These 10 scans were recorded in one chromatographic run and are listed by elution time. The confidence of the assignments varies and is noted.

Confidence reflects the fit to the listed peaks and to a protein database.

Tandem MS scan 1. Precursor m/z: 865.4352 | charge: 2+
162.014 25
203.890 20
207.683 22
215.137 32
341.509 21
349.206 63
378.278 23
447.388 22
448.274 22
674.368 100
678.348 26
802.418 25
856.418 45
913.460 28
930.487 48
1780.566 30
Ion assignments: 349.206 is y(3) +TTK | 448.274 is y(4) +V | 674.368 is y(6) +PE | 802.418 is y(7) +Q | 930.487 is y(8) +Q | 913.460 is y(8)-NH3 | 215.137 is a(2) | 856.418 is parent-H2O++
Peptide: EIDEAK[GG]QQPEVTTK
How sure: 90%
Order not fixed by the main ion series: E1-K6, P9-E10, T12-K14

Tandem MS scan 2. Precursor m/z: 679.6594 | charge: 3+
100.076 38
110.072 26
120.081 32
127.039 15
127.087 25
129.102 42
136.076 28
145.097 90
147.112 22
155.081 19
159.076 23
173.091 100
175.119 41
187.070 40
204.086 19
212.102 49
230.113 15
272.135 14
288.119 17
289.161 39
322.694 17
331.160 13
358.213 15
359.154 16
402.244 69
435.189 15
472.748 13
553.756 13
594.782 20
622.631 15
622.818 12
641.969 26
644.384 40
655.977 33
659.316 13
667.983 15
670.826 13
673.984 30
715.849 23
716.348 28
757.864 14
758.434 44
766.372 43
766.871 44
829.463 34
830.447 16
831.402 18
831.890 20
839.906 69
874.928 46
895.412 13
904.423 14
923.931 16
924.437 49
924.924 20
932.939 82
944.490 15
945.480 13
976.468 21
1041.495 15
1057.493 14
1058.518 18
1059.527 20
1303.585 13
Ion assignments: 175.119 is y(1) +R | 289.161 is y(2) +N | 402.244 is y(3) +L | 644.384 is y(5) +NK | 322.694 is y(5)++ | 358.213 is y(6)++ +A | 830.447 is y(7) +D | 944.490 is y(8) +N | 472.748 is y(8)++ | 594.782 is y(10)++ +DE | 715.849 is y(11)++ +K[GG] | 766.372 is y(12)++ +T | 839.906 is y(13)++ +F | 904.423 is y(14)++ +E | 932.939 is y(15)++ +G | 655.977 is y(16)+++ +T | 173.091 is b(2) +AT | 230.113 is b(3) +G | 359.154 is b(4) +E | 272.135 is y(2)-NH3 | 757.864 is y(12)-NH3++ | 923.931 is y(15)-H2O++ | 155.081 is b(2)-H2O | 212.102 is b(3)-H2O | 831.402 is b(7)-H2O | 145.097 is a(2) | 331.160 is a(4) | 673.984 is parent-NH3+++ | 159.076 is TG internal | 187.070 is GE internal | 288.119 is TGE internal | 435.189 is TGEF internal | 120.081 is imm F | 716.348 is y(11)++ isotope | 766.871 is y(12)++ isotope
Peptide: ATGEFTK[GG]DENDANKLNR
How sure: 65%
Runners-up: ATGEFTKDENDANK[GG]LNR (30%)
The peaks do not settle the modification site.

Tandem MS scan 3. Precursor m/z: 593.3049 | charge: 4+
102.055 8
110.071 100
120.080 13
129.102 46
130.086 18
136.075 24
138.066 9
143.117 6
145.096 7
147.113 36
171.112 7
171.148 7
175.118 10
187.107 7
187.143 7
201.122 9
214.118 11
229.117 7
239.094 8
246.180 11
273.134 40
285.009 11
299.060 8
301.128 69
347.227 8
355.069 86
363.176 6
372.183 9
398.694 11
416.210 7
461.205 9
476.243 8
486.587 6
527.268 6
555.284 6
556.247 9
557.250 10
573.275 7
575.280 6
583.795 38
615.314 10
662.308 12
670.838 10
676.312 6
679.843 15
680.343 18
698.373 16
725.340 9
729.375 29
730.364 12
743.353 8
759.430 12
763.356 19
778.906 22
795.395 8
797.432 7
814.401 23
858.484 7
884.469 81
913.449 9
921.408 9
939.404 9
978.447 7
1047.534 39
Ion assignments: 147.113 is y(1) +K | 730.364 is y(6) | 615.314 is y(9)++ +EK[GG]K | 679.843 is y(10)++ +E | 729.375 is y(11)++ +V | 486.587 is y(11)+++ | 778.906 is y(12)++ +V | 416.210 is b(4) | 743.353 is b(7) +PET | 372.183 is b(7)++ | 814.401 is b(8) +A | 913.449 is b(9) +V | 129.102 is y(1)-H2O | 130.086 is y(1)-NH3 | 670.838 is y(10)-H2O++ | 725.340 is b(7)-H2O | 363.176 is b(7)-H2O++ | 398.694 is b(8)-H2O++ | 102.055 is imm E | 680.343 is y(10)++ isotope
Peptide: KGETPETAVVEEK[GG]KPEVEEK
How sure: 45%
Runners-up: KGETPETAVVEEKK[GG]PEVEEK (40%)
The peaks do not settle the modification site.

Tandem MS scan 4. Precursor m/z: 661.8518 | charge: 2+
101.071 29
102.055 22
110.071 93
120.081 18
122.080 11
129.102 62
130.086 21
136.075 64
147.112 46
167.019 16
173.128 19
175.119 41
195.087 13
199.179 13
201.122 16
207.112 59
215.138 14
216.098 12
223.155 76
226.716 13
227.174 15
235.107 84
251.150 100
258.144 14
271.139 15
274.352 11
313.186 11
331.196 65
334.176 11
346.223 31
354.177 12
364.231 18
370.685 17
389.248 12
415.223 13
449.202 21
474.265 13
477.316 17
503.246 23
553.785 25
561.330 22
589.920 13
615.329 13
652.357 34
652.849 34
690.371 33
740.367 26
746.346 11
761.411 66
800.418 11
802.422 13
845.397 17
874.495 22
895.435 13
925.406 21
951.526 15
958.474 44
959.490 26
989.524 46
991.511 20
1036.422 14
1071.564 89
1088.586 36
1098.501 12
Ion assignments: 147.112 is y(1) +K | 389.248 is y(2) +K[GG] | 561.330 is y(4) +TA | 690.371 is y(5) +E | 761.411 is y(6) +A | 874.495 is y(7) +I | 989.524 is y(8) +D | 1088.586 is y(9) +V | 235.107 is b(2) +AY | 334.176 is b(3) +V | 449.202 is b(4) +D | 129.102 is y(1)-H2O | 130.086 is y(1)-NH3 | 1071.564 is y(9)-NH3 | 845.397 is b(8)-H2O | 207.112 is a(2) | 652.849 is parent-H2O++ | 102.055 is imm E | 136.075 is imm Y
Peptide: AYVDIAETAK[GG]K
How sure: 99%
Order not fixed by the main ion series: A1-Y2, T8-A9

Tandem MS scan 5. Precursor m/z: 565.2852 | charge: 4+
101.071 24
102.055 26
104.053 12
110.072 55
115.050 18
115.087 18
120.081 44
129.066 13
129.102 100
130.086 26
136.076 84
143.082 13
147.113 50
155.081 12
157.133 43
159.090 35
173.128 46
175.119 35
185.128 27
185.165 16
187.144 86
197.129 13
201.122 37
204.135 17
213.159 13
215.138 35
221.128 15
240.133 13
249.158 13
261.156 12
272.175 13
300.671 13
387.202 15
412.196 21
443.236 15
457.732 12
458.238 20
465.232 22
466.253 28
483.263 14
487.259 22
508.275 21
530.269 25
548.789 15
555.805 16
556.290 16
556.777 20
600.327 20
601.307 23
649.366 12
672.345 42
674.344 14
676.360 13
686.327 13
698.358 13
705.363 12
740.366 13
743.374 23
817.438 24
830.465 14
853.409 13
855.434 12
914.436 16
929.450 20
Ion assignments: 147.113 is y(1) +K | 204.135 is y(2) +G | 300.671 is y(6)++ | 185.128 is b(2) +LA | 129.102 is y(1)-H2O | 130.086 is y(1)-NH3 | 157.133 is a(2) | 102.055 is imm E
Peptide: LAAEDENIKK[GG]DTDTPVAEGK
How sure: 30%
Runners-up: LAAEDENIK[GG]KDTDTPVAEGK (25%)
The peaks do not settle the modification site.

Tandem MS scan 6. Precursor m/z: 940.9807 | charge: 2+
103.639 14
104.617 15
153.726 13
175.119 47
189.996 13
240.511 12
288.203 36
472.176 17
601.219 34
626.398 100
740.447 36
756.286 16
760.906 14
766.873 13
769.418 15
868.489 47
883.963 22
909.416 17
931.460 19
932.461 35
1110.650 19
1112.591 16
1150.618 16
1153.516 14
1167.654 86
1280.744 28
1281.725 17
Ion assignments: 175.119 is y(1) +R | 288.203 is y(2) +L | 626.398 is y(5) +PQL | 740.447 is y(6) +N | 868.489 is y(7) +Q | 1110.650 is y(8) +K[GG] | 1167.654 is y(9) +G | 1280.744 is y(10) +L | 769.418 is y(12)++ +QE | 883.963 is y(14)++ +ND | 472.176 is b(4) | 601.219 is b(5) +E | 1150.618 is y(9)-NH3 | 760.906 is y(12)-NH3++ | 932.461 is parent-NH3++
Peptide: NNDQELGK[GG]QNPQLLR
How sure: 99%
Order not fixed by the main ion series: N2-D3, P11-L13

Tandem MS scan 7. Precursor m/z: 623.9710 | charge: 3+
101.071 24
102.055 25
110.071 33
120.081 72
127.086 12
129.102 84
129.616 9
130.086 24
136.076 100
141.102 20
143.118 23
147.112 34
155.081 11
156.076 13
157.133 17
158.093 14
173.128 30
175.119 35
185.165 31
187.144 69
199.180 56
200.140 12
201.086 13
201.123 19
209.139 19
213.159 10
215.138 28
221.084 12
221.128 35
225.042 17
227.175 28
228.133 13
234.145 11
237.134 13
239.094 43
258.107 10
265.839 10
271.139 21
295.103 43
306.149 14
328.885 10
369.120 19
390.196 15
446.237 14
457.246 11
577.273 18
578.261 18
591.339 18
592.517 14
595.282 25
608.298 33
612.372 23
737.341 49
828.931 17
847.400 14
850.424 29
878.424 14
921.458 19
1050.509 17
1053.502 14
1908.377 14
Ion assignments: 147.112 is y(1) +K | 390.196 is y(3) +NE | 608.298 is y(5) +AF | 737.341 is y(6) +E | 850.424 is y(7) +L | 921.458 is y(8) +A | 1050.509 is y(9) +E | 578.261 is b(4) | 129.102 is y(1)-H2O | 130.086 is y(1)-NH3 | 102.055 is a(1) | 120.081 is imm F | 136.076 is imm Y
Peptide: EREYK[GG]EALEAFNEK
How sure: 99%
Order not fixed by the main ion series: E1-Y4, A10-F11, N12-E13

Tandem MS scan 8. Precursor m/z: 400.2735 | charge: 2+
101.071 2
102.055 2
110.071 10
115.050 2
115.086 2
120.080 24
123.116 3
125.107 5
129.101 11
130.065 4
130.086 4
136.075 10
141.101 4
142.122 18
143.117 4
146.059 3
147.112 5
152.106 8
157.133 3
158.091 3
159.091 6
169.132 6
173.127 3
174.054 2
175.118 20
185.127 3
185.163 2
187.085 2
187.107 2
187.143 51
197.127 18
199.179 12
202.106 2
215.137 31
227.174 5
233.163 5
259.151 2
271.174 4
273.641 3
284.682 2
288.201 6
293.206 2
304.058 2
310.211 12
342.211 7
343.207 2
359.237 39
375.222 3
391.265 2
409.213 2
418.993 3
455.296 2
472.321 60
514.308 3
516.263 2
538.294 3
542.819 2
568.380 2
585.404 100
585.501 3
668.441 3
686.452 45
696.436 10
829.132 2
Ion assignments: 175.118 is y(1) +R | 288.201 is y(2) +L | 359.237 is y(3) +A | 472.321 is y(4) +I | 585.404 is y(5) +L | 293.206 is y(5)++ | 686.452 is y(6) +T | 215.137 is b(2) +LT | 158.091 is y(1)-NH3 | 271.174 is y(2)-NH3 | 342.211 is y(3)-NH3 | 455.296 is y(4)-NH3 | 568.380 is y(5)-NH3 | 668.441 is y(6)-H2O | 197.127 is b(2)-H2O | 310.211 is b(3)-H2O | 187.143 is a(2) | 391.265 is parent-H2O++ | 157.133 is IA-CO internal | 185.127 is IA internal | 199.179 is LI-CO internal | 227.174 is LI internal
Peptide: LTLIALR
How sure: 98%
Order not fixed by the main ion series: none

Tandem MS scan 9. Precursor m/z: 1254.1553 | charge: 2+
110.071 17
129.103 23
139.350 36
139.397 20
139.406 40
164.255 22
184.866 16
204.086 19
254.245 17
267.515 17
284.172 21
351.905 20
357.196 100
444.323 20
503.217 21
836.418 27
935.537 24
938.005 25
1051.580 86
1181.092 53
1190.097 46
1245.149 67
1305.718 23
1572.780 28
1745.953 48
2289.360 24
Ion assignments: 284.172 is y(2) +HK | 935.537 is y(8) | 1305.718 is y(12) | 1745.953 is y(15) +PTK[GG] | 1051.580 is y(18)++ +PMK | 503.217 is b(4) | 1572.780 is b(13) | 1181.092 is b(20)++ | 129.103 is y(1)-H2O | 1245.149 is parent-H2O++ | 357.196 is PMK internal | 110.071 is imm H
Peptide: [Acetyl]-AYEPMKPTK[GG]AGLEAPLEQIHK
How sure: 90%
Order not fixed by the main ion series: A1-E3, M5-K6, P7-K9, A10-E13, A14-I19

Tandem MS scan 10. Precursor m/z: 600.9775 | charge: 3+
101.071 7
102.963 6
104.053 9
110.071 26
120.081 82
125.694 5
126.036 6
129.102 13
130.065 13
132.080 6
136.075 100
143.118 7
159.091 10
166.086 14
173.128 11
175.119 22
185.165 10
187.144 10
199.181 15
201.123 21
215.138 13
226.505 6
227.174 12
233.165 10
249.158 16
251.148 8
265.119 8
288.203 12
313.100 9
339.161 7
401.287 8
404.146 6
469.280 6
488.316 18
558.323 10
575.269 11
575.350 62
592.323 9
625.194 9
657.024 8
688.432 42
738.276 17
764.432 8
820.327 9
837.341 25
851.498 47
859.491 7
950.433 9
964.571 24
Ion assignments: 175.119 is y(1) +R | 288.203 is y(2) +I | 401.287 is y(3) +L | 488.316 is y(4) +S | 575.350 is y(5) +S | 688.432 is y(6) +L | 851.498 is y(7) +Y | 964.571 is y(8) +I | 625.194 is b(5) | 738.276 is b(6) +L | 837.341 is b(7) +V | 950.433 is b(8) +I | 558.323 is y(5)-NH3 | 820.327 is b(7)-NH3 | 173.128 is LS-CO internal | 199.181 is LI-CO internal | 201.123 is LS internal | 227.174 is LI internal | 104.053 is imm M | 136.075 is imm Y
Peptide: TNDM[Oxidation]M[Oxidation]LVIYLSSLIR
How sure: 99%
Order not fixed by the main ion series: T1-M5

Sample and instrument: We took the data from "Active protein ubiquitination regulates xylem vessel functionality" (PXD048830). Taxon: Arabidopsis thaliana. Arabidopsis seedlings carrying inducible VND7-VP16-GR, vector control, and seiv6 or seiv9 suppressor mutants were treated with dexamethasone or DMSO for 6 h. Ubiquitinated peptides were enriched and profiled to see how VND7 induction changes ubiquitination and how seiv mutations disturb it. Urea lysis, filter-aided trypsin digestion, K-ε-GG immunoaffinity enrichment of ubiquitinated peptides, label-free; EASY-nLC 1200 C18 115 min gradient, Q Exactive Plus, data-dependent TOP15. Conditions of this sample: material: seedling; treatment: dexamethasone (DEX); dose: 10 uM; time: 6 h; medium: Murashige and Skoog medium; extract: ubiquitin remnant (K-ε-GG) peptide immunoprecipitation. Enzyme: trypsin. For these measurements the instrument was Q Exactive Plus and fragmentation was done by HCD.